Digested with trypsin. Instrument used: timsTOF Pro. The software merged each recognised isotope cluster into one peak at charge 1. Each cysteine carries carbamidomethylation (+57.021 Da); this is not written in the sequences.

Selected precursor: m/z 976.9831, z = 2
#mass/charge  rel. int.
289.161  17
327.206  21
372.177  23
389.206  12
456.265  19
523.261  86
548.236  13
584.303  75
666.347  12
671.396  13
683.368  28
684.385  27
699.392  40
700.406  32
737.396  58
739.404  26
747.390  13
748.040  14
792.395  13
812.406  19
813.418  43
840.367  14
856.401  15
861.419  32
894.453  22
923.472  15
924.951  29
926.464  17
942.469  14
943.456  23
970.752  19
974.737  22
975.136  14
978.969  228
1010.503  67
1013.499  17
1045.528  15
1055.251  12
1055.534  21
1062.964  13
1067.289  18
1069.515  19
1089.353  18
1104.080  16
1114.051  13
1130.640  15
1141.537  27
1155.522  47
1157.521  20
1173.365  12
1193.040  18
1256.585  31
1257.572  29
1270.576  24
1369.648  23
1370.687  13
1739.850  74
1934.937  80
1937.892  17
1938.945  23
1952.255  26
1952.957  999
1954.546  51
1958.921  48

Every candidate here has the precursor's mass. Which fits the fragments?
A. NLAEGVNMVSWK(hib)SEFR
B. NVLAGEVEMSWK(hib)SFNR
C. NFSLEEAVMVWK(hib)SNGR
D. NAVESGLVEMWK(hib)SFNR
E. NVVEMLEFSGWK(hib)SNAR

The peptide is NVLAGEVEMSWK(hib)SFNR (B).

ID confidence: 90%
Matched peaks:
* 1952.957 = precursor+
* 523.261 = y4+
* 584.303 = b6+
* 1739.850 = y14+
* 1010.503 = y7+
* 737.396 = y5+
* 861.419 = y14-H2O++
* 683.368 = b7+
* 1141.537 = y8+
* 1270.576 = y9+
* 943.456 = b9+
* 1369.648 = y10+
* 327.206 = b3+
* 812.406 = b8+
* 289.161 = y2+
* 923.472 = y6+
* 666.347 = b7-NH3+